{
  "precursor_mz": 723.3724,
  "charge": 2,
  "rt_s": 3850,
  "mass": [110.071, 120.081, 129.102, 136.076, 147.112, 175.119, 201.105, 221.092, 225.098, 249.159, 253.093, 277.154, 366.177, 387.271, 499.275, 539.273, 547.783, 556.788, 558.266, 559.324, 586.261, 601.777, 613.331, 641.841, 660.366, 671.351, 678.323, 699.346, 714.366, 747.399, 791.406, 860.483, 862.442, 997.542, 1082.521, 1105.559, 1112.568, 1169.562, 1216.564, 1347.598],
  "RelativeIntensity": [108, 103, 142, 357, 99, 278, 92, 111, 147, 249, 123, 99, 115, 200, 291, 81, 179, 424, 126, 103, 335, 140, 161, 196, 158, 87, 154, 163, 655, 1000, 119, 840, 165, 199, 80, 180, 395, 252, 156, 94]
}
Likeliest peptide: YGIN(deam)HISTGDVLR, probability 99%
Chemical formula: C63H100N18O21 | Precursor error: -0.5 ppm | Explained intensity: 75% | Bonds covered: 10 of 12 | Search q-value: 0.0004 | Observed mass: 1444.730 Da
Assignments: y1 at 175.12; y3 at 387.27; y5 at 559.32; y6 at 660.37; y7 at 747.40; y8 at 860.48; y9 at 997.54; y9^2+ at 499.28; y10 at 1112.57; y10^2+ at 556.79; y11^2+ at 613.33; y12^2+ at 641.84; b2 at 221.09; b5 at 586.26; b6 at 699.35; y10-18^2+ at 547.78; a5 at 558.27; a6 at 671.35; prec-18^2+ at 714.37; N(deam)H-28 internal at 225.10; N(deam)H internal at 253.09; IN(deam)H internal at 366.18; imm. H at 110.07; imm. Y at 136.08

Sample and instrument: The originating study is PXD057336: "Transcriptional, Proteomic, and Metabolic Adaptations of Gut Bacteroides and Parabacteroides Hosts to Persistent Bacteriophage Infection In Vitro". Protein digestion was performed with trypsin. Acquisition details: instrument Orbitrap Exploris 480, fragmentation HCD.